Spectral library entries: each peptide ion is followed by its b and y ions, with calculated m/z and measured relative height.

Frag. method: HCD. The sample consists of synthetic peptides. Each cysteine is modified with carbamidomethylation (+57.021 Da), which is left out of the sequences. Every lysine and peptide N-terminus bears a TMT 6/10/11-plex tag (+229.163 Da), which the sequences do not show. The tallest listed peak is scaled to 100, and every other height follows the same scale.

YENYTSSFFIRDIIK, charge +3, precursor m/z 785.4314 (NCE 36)
[376.276] 100 y(1)
[393.234] 31 b(1)
[437.290] 6 y(5)++
[489.360] 52 y(2)
[493.832] 6 y(6)++
[522.276] 34 b(2)
[567.366] 7 y(7)++
[602.444] 42 y(3)
[636.319] 25 b(3)
[640.900] 5 y(8)++
[684.416] 5 y(9)++
[717.471] 44 y(4)
[727.932] 11 y(10)++
[778.456] 18 y(11)++
[799.382] 24 b(4)
[819.412] 14 b(11)++
[859.988] 16 y(12)++
[873.572] 4 y(5)
[876.925] 42 b(12)++
[900.430] 16 b(5)
[917.009] 37 y(13)++
[933.467] 12 b(13)++
[981.530] 40 y(14)++
[987.462] 11 b(6)
[990.009] 14 b(14)++
[1074.494] 26 b(7)
[1221.562] 25 b(8)
[1368.631] 13 b(9)
[1454.857] 4 y(10)
[1555.905] 4 y(11)

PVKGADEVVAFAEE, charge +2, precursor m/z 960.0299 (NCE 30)
[148.060] 2 y(1)
[277.103] 3 y(2)
[348.140] 4 y(3)
[426.291] 2 b(2)
[495.209] 3 y(4)
[566.246] 2 y(5)
[578.342] 23 b(7)++
[627.877] 38 b(8)++
[665.314] 1 y(6)
[677.411] 61 b(9)++
[712.929] 100 b(10)++
[783.549] 2 b(3)
[786.464] 38 b(11)++
[821.982] 23 b(12)++
[886.503] 19 b(13)++
[1026.635] 3 b(6)
[1155.677] 3 b(7)
[1254.746] 6 b(8)
[1353.814] 5 b(9)

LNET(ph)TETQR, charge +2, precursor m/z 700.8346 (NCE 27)
[175.119] 26 y(1)
[303.178] 12 y(2)
[343.254] 20 b(1)
[404.225] 44 y(3)
[457.297] 8 b(2)
[533.268] 13 y(4)
[586.340] 20 b(3)
[634.315] 100 y(5)
[767.354] 10 b(4)
[815.329] 4 y(6)
[997.444] 13 b(6)
[1058.415] 6 y(8)
[1226.550] 4 b(8)

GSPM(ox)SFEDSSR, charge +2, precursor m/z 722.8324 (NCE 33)
[175.119] 25 y(1)
[262.151] 7 y(2)
[287.192] 15 b(1)
[349.183] 100 y(3)
[374.224] 41 b(2)
[464.210] 21 y(4)
[593.253] 2 y(5)
[618.312] 6 b(4)
[705.344] 3 b(5)
[740.321] 13 y(6)
[827.353] 10 y(7)
[852.412] 3 b(6)
[981.455] 17 b(7)
[1071.441] 3 y(9)
[1096.482] 16 b(8)
[1158.473] 2 y(10)
[1270.546] 2 b(10)

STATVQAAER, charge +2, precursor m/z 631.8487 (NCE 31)
[175.119] 100 y(1)
[317.202] 28 b(1)
[375.199] 4 y(3)
[418.250] 20 b(2)
[446.236] 8 y(4)
[489.287] 24 b(3)
[574.294] 12 y(5)
[590.335] 48 b(4)
[673.363] 16 y(6)
[689.403] 60 b(5)
[774.410] 32 y(7)
[817.462] 60 b(6)
[845.448] 32 y(8)
[888.499] 48 b(7)
[946.495] 56 y(9)
[959.536] 44 b(8)
[1088.578] 80 b(9)

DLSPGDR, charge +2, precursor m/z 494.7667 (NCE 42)
[175.119] 100 y(1)
[290.146] 3 y(2)
[345.197] 65 b(1)
[444.220] 19 y(4)
[458.281] 34 b(2)
[531.252] 10 y(5)
[545.313] 61 b(3)
[644.336] 59 y(6)
[699.387] 8 b(5)
[814.414] 17 b(6)

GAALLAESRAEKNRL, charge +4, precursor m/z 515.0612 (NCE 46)
[132.102] 5 y(1)
[287.192] 7 b(1)
[288.203] 4 y(2)
[358.229] 35 b(2)
[380.256] 4 y(4)++
[401.577] 13 y(8)+++
[402.246] 2 y(3)
[429.266] 100 b(3)
[444.777] 3 y(5)++
[468.270] 4 y(10)+++
[480.295] 7 y(6)++
[505.965] 3 y(11)+++
[542.350] 71 b(4)
[543.660] 2 y(12)+++
[549.827] 5 b(9)++
[558.346] 2 y(7)++
[590.681] 7 b(13)+++
[591.018] 6 y(14)+++
[649.867] 3 b(11)++
[655.434] 17 b(5)
[666.383] 3 y(9)++
[701.902] 11 y(10)++
[726.471] 8 b(6)
[758.444] 11 y(11)++
[814.986] 3 y(12)++
[850.504] 3 y(13)++
[855.514] 5 b(7)
[942.546] 2 b(8)

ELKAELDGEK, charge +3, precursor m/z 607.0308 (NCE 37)
[359.213] 26 b(1)
[376.276] 24 y(1)
[415.281] 17 b(3)++
[450.800] 14 b(4)++
[472.297] 12 b(2)
[505.318] 4 y(2)
[515.321] 56 b(5)++
[562.340] 89 y(3)
[571.863] 10 b(6)++
[629.376] 100 b(7)++
[657.887] 6 b(8)++
[674.398] 14 y(8)++
[677.367] 28 y(4)
[722.408] 17 b(9)++
[730.940] 23 y(9)++
[790.451] 24 y(5)
[829.555] 4 b(3)
[919.493] 10 y(6)
[990.531] 18 y(7)
[1029.635] 8 b(5)
[1257.745] 9 b(7)
[1443.810] 2 b(9)

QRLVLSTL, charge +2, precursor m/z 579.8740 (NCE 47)
[132.102] 60 y(1)
[233.150] 57 y(2)
[358.229] 17 b(1)
[363.745] 100 b(4)++
[420.287] 38 b(5)++
[463.803] 17 b(6)++
[514.330] 43 b(2)
[627.414] 57 b(3)
[726.482] 55 b(4)
[839.566] 11 b(5)
[926.598] 4 b(6)

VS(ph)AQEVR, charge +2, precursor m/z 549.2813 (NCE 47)
[175.119] 100 y(1)
[266.148] 1 y(4)++
[274.187] 100 y(2)
[329.239] 25 b(1)
[403.230] 5 y(3)
[496.237] 3 b(2)
[531.289] 4 y(4)
[567.274] 2 b(3)
[602.326] 11 y(5)
[695.333] 3 b(4)

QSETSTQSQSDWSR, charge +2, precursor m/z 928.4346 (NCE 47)
[175.119] 85 y(1)
[262.151] 20 y(2)
[358.229] 61 b(1)
[445.261] 28 b(2)
[448.230] 100 y(3)
[563.257] 4 y(4)
[574.303] 36 b(3)
[650.289] 5 y(5)
[675.351] 19 b(4)
[762.383] 14 b(5)
[778.348] 2 y(6)
[863.431] 5 b(6)
[865.380] 4 y(7)
[993.438] 1 y(8)
[1094.486] 1 y(9)
[1181.518] 2 y(10)
[1282.566] 1 y(11)